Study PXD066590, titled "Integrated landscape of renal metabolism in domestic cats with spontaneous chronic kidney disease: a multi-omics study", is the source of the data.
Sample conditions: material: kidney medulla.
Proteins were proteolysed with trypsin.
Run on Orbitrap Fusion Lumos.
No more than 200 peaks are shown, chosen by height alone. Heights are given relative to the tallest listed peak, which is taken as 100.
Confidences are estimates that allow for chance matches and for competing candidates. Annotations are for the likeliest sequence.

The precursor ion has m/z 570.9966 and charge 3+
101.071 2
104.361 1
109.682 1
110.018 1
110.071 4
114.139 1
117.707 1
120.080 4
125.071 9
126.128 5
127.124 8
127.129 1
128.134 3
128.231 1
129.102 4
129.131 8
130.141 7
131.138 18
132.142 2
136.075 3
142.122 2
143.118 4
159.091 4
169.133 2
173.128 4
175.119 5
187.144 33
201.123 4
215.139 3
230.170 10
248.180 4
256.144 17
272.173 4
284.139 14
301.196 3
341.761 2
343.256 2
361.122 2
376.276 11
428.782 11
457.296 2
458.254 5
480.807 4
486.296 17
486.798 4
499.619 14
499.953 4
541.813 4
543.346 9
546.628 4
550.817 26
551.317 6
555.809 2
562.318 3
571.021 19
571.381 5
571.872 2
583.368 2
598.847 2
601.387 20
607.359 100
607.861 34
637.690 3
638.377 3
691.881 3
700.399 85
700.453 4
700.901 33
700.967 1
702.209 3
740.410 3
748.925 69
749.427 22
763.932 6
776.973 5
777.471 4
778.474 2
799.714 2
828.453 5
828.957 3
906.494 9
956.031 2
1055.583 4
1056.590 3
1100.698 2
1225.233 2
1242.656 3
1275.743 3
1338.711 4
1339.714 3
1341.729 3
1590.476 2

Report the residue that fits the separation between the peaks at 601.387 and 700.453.
A residue mass of 99.068, that of valine (V), matches the observed gap of 99.066.

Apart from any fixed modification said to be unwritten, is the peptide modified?
Yes, the following: a TMT 6/10/11-plex tag on K12.

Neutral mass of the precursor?
Evaluating 3 × (m/z − 1.00728) gives 1709.968 Da.

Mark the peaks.
y1 +K[TMT6plex] 376.276; y3 +PQ 601.387; y3^2 301.196; y4 +V 700.453; y5^2 +R 428.782; y6^2 +D 486.296; y7^2 +E 550.817; y8^2 +L 607.359; y9^2 +W 700.399; y10^2 +P 748.925; y10^3 499.619; b2 +TI 215.139; y7-18^2 541.813; y8-17^2 598.847; y9-17^2 691.881; a2 187.144; int. PW-28 256.144; int. PW 284.139; imm(Q) 101.071; imm(W) 159.091; tag ion 230.170; reporter 126.128; reporter 127.124; reporter 127.129; reporter 128.134; reporter 129.131; reporter 130.141; reporter 131.138; reporter 13C 132.142; y6^2 13C 486.798; y10^3 13C 499.953; y7^2 13C 551.317; y8^2 13C 607.861; y9^2 13C 700.901; y10^2 13C 749.427

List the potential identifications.
#1 TIPWLEDRVPQK[TMT6plex] | 99%